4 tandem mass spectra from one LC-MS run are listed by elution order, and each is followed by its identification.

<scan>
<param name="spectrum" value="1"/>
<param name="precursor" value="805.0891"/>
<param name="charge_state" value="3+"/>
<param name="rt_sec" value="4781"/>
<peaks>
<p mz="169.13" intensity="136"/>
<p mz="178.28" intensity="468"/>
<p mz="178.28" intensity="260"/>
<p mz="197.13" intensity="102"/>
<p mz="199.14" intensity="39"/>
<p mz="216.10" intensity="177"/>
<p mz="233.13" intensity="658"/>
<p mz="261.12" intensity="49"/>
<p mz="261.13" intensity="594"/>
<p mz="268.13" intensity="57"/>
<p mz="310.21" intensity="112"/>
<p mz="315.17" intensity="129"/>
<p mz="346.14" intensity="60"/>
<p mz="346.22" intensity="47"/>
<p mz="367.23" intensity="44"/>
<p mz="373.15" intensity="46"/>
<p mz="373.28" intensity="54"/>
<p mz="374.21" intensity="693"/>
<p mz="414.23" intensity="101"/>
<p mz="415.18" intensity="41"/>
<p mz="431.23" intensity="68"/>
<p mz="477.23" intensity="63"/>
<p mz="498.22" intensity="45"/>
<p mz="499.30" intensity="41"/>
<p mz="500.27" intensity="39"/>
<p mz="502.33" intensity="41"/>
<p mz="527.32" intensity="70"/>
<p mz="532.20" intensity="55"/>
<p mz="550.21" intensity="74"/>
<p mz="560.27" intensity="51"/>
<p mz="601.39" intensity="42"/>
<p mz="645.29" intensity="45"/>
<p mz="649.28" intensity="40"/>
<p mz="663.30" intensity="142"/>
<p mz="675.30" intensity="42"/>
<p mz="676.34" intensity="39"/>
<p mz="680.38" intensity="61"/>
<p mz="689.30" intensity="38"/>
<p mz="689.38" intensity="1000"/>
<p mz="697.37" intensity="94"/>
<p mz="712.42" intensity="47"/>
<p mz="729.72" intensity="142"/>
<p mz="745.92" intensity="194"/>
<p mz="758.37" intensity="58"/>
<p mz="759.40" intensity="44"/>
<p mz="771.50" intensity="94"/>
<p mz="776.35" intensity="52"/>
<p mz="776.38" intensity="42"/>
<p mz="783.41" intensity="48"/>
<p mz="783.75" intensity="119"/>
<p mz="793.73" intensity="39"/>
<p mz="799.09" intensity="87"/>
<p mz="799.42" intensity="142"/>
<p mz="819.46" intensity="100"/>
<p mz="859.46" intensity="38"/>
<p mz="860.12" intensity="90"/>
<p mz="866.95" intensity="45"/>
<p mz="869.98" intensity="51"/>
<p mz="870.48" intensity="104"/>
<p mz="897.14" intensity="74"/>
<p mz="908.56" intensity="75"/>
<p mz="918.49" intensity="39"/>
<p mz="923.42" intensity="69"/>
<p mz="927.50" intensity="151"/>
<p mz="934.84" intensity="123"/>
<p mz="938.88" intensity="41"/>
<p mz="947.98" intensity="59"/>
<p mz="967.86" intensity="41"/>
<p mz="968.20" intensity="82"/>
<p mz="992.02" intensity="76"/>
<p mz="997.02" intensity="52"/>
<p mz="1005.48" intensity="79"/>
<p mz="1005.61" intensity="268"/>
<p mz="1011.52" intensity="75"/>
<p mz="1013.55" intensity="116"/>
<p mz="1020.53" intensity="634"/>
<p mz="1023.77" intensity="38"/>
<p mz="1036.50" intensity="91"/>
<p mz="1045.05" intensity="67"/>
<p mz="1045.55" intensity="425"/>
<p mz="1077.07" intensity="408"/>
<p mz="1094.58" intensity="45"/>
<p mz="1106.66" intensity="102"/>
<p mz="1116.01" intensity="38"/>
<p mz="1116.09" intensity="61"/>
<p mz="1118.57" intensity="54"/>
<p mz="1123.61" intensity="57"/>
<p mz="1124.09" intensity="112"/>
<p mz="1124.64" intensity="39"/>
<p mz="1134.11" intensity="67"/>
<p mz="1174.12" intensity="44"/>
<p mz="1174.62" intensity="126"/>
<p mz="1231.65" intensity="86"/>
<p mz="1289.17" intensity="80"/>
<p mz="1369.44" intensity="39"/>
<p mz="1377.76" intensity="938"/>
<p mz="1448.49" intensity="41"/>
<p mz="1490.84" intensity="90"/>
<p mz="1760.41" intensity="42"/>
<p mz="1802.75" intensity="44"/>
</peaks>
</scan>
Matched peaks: 373.28: y3 +LLK, 502.33: y4 +E, 601.39: y5 +V, 771.50: y7 +GI, 908.56: y8 +H, 1005.61: y9 +P, 1106.66: y10 +T, 1377.76: y12 +PC[+71.0371], 689.38: y12++, 1490.84: y13 +L, 745.92: y13++, 819.46: y14++ +F, 869.98: y15++ +T, 927.50: y16++ +D, 992.02: y17++ +E, 1020.53: y18++ +G, 1077.07: y19++ +L, 261.13: b2 +M[+15.9949]L, 374.21: b3 +L, 431.23: b4 +G, 560.27: b5 +E, 675.30: b6 +D, 776.35: b7 +T, 923.42: b8 +F, 1036.50: b9 +L, 680.38: y12-H2O++, 918.49: y16-H2O++, 1011.52: y18-H2O++, 197.13: b2-CH4SO, 310.21: b3-CH4SO, 367.23: b4-CH4SO, 233.13: a2, 346.22: a3, 783.75: p-CH4SO+++, 799.09: p-H2O+++, 799.42: p-NH3+++, 373.15: int(PC[+71.0371]T), 415.18: int(LGED), 477.23: int(DTFL), 870.48: y15++ M+1
Putative IDs:
1. M[+15.9949]LLGEDTFLPC[+71.0371]TPHGIVELLK | 90%
Species: Bacillus subtilis; Observed mass: 2412.245 Da

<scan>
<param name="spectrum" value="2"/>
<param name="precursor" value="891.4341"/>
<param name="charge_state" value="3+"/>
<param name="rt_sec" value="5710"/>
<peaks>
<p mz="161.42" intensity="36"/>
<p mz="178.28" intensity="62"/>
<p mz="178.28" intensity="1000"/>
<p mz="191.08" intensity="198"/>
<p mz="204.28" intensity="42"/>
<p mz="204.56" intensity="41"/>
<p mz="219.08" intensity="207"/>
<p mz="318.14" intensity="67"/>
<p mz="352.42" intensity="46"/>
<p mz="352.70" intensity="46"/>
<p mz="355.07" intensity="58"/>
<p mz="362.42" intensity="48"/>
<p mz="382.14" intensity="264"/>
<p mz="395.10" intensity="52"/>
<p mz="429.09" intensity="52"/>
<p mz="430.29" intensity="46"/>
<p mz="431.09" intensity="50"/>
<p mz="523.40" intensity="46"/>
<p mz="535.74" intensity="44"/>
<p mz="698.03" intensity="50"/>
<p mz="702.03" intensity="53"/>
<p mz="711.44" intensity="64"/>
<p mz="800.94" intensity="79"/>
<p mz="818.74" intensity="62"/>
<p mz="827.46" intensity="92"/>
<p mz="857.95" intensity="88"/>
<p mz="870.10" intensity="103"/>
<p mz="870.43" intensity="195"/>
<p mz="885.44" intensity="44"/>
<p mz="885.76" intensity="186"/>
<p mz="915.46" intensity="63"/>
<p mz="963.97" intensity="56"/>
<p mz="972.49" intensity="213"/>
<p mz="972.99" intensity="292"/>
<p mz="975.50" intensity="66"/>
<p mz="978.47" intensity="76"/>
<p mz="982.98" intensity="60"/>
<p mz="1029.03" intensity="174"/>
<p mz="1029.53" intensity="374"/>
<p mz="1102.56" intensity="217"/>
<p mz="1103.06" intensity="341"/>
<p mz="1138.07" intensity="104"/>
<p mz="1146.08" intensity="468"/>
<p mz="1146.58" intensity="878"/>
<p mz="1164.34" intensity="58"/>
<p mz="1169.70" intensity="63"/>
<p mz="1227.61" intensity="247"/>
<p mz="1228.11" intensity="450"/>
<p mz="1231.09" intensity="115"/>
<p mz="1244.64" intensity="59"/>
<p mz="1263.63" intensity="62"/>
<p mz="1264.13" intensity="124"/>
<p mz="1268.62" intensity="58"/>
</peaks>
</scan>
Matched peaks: 857.95: y14++, 915.46: y15++ +D, 972.49: y16++ +N, 1029.03: y17++ +L, 1102.56: y18++ +F, 1146.08: y19++ +S, 1227.61: y20++ +Y, 818.74: y20+++, 219.08: b2 +M[Oxidation]A, 382.14: b3 +Y, 963.97: y16-NH3++, 318.14: b3-CH4SO, 191.08: a2, 870.10: p-CH4SO+++, 885.76: p-NH3+++, 870.43: p-CH4SO+++ M+1, 972.99: y16++ M+1, 1029.53: y17++ M+1, 1103.06: y18++ M+1, 1146.58: y19++ M+1, 1228.11: y20++ M+1
Putative IDs:
1. M[Oxidation]AYSFLNDDIDVIERELEQTVR | 90%
Modifications: oxidation on M1; Share of listed intensity explained: 64%; Species: Bacillus subtilis; Observed mass: 2671.280 Da; Order taken from the database: M1-A2, D9-R22

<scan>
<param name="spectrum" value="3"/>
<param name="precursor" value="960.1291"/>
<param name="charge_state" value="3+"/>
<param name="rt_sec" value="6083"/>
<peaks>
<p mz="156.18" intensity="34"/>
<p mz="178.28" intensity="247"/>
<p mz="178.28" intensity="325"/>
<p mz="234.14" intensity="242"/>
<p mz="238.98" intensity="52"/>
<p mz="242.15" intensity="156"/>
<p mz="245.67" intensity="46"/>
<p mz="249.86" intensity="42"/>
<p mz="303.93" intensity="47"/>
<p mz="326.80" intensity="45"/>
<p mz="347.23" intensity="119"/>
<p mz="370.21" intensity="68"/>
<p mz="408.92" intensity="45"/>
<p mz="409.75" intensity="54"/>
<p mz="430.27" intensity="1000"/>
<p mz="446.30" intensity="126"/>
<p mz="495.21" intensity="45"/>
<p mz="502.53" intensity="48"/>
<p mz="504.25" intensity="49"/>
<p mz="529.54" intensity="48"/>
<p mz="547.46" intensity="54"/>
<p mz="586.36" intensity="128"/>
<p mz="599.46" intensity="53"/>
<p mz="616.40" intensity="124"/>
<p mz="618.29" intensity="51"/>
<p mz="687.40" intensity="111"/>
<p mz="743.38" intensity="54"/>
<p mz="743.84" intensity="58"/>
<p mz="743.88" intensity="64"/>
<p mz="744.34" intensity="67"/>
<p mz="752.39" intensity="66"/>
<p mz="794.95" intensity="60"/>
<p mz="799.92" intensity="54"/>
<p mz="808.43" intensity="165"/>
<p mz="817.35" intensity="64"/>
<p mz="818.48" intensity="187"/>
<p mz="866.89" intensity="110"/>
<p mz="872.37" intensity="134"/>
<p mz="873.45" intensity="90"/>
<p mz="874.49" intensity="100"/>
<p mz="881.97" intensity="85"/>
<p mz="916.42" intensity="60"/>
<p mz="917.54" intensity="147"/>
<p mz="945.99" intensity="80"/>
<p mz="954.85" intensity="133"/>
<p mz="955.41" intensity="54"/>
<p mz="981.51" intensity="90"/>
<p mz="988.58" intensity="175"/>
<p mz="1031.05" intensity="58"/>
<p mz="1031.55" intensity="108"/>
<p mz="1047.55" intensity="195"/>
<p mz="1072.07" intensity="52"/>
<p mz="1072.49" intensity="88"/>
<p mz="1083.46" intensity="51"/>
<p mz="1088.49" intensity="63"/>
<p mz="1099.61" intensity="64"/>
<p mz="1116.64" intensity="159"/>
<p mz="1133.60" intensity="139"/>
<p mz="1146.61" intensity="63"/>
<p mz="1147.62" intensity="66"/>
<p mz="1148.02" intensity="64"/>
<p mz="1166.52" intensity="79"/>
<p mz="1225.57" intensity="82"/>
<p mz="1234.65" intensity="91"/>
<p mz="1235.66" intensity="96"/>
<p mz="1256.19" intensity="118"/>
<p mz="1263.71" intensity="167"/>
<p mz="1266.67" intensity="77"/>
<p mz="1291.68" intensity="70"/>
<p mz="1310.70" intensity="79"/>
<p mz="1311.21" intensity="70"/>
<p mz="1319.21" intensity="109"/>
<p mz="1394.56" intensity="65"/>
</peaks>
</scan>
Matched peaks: 234.14: y2 +SK, 430.27: y4 +PV, 586.36: y6 +GV, 687.40: y7 +T, 1047.55: y10 +SSW, 1146.61: y11 +V, 872.37: b8, 1072.49: b10 +TV, 955.41: b9-H2O, 1147.62: y11 M+1
Putative IDs:
1. QGQENSEVTVDDIAM[Oxidation]VVSSWTGVPVSK | 90%
Modifications: oxidation on M15; Share of listed intensity explained: 27%; Species: Bacillus subtilis; Observed mass: 2877.365 Da; Order taken from the database: Q1-V8, T9-V10, D11-V16, S18-W20, G22-V23, P24-V25, S26-K27

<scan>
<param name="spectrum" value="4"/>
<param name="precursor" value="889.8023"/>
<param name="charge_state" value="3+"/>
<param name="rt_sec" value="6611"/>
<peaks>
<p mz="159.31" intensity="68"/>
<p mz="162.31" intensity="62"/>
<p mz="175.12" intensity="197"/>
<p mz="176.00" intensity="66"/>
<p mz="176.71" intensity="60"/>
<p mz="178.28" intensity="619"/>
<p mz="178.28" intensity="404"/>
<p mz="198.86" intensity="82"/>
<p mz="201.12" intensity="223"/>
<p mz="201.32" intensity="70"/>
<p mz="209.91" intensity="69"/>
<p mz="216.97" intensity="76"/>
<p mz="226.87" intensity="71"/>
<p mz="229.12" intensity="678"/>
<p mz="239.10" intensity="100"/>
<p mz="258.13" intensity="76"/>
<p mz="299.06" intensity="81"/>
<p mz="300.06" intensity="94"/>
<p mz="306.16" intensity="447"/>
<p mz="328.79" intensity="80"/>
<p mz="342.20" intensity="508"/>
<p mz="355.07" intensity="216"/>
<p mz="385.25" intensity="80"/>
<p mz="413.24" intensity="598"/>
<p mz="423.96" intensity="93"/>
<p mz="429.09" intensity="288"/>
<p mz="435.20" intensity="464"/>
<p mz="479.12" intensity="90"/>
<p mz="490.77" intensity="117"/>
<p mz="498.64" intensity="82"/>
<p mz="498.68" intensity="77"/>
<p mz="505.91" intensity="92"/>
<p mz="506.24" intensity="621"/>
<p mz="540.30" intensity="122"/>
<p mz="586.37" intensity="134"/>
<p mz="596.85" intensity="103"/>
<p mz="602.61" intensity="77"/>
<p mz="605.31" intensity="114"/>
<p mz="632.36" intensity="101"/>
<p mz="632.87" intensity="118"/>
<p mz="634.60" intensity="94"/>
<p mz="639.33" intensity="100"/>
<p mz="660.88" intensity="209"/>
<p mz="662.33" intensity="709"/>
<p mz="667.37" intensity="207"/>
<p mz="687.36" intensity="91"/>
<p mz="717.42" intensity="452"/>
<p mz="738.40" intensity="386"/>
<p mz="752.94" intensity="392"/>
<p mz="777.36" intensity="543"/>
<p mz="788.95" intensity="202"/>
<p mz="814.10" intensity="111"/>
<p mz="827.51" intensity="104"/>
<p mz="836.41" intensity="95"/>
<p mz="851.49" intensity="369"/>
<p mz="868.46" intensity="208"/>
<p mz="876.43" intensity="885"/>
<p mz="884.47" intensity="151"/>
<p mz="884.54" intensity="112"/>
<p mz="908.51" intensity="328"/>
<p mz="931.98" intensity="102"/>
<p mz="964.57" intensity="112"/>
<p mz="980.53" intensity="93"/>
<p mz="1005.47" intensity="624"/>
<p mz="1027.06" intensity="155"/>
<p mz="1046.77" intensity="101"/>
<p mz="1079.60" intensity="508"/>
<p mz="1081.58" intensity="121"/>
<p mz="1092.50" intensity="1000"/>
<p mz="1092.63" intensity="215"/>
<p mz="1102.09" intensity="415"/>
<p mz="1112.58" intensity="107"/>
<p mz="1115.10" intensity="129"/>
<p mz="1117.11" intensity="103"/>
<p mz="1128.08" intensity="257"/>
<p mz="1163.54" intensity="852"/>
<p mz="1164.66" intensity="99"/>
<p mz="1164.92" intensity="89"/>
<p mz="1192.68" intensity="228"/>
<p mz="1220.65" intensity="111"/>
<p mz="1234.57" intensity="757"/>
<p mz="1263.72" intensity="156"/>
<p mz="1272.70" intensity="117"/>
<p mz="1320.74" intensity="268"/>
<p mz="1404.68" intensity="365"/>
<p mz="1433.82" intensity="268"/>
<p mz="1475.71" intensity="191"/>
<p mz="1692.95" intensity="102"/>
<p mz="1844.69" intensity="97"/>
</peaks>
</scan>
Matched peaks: 175.12: y1 +R, 306.16: y2 +M, 435.20: y3 +E, 506.24: y4 +A, 605.31: y5 +V, 662.33: y6 +G, 777.36: y7 +D, 876.43: y8 +V, 1005.47: y9 +E, 1092.50: y10 +S, 1163.54: y11 +A, 1234.57: y12 +A, 1404.68: y14 +GI, 1475.71: y15 +A, 1128.08: y22++, 229.12: b2 +VE, 342.20: b3 +I, 413.24: b4 +A, 639.33: b6 +PE, 738.40: b7 +V, 851.49: b8 +I, 980.53: b9 +E, 1079.60: b10 +V, 1192.68: b11 +I, 1263.72: b12 +A, 1320.74: b13 +G, 1433.82: b14 +I, 201.12: a2, 385.25: a4, 667.37: int(PEVIEV)
Putative IDs:
1. VEIAPEVIEVIAGIAASEVDGVAEMR | 99%
Modifications: none; Share of listed intensity explained: 60%; Species: Bacillus subtilis; Observed mass: 2666.385 Da; Order taken from the database: V1-E2, P5-E6

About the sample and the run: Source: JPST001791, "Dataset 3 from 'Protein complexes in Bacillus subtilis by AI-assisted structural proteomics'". Source species: Bacillus subtilis subsp. subtilis str. 168. Experimental condition: strain: 168; material: cells, soluble proteome; treatment: in-cell crosslinking with DSSO; extract: crosslinked peptides enriched by cation exchange and size exclusion chromatography. The protein sample was treated with trypsin for digestion. Which instrument? Orbitrap Fusion Lumos.